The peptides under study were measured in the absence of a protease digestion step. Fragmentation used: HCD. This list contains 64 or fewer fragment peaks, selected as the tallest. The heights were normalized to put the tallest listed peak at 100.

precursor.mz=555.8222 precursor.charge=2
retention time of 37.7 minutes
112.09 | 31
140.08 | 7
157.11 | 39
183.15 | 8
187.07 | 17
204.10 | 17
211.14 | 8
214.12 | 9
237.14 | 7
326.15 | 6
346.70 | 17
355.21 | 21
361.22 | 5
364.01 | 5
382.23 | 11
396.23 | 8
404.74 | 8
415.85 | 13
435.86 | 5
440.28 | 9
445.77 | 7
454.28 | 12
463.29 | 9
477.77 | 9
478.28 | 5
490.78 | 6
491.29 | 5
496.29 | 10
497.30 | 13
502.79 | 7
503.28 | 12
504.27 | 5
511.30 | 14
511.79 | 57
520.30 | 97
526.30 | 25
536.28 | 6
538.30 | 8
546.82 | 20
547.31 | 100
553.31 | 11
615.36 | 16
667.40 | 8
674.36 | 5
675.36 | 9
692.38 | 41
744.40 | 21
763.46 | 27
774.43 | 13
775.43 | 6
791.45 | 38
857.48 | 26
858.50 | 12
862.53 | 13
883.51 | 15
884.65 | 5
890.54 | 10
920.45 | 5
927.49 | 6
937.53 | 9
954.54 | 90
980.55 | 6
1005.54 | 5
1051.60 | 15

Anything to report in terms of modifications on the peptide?
No modifications to list.

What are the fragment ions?
204.10 y2; 615.36 y6; 744.40 y7; 857.48 y8; 954.54 y9; 477.77 y9++; 496.29 b4; 553.31 b5; 355.21 b6++; 404.74 b7++; 454.28 b8++; 511.30 b9++; 187.07 y2-NH3; 237.14 b2-NH3; 478.28 b4-H2O; 536.28 b5-NH3; 692.38 b6-NH3; 346.70 b6-NH3++; 791.45 b7-NH3; 396.23 b7-NH3++; 445.77 b8-NH3++; 502.79 b9-NH3++; 546.82 parent-H2O++; 547.31 parent-NH3++; 183.15 PI-CO internal; 211.14 PI internal; 214.12 VN internal; 112.09 immonium R-NH3

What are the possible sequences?
RPIEGRVVNA (0.99)

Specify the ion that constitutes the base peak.
The ion parent-NH3++ accounts for m/z 547.31: the whole peptide after loss of ammonia.